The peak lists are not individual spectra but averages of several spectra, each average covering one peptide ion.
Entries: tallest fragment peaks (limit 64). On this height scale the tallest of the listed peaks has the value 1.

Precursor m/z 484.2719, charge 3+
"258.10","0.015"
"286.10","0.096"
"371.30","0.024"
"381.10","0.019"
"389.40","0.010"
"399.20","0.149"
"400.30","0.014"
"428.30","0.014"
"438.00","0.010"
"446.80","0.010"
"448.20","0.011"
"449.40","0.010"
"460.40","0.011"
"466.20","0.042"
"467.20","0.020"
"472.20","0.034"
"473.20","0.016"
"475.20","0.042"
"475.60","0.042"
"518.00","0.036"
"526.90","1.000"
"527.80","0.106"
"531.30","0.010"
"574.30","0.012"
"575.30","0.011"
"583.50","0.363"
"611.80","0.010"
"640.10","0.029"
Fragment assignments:
mz,ion
286.10,b3
371.30,a4
399.20,b4
400.30,b4 M+1
518.00,y10-H2O^2
526.90,y10^2
583.50,y11^2
640.10,y12^2
Best candidate: DGLIPTSHVGSVLR - high
Mods: none | Molecular formula: C63H107N19O20 | Theoretical neutral mass: 1449.7940 Da | Share of listed intensity explained: 79% | Backbone bonds with an ion: 3 of 13 | Residues the ladder does not order: D1-G2, P5-R14

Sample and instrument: The sample was taken from Schizosaccharomyces pombe. MS/MS fragmentation: CID. Fragment tolerance: 0.5 m/z.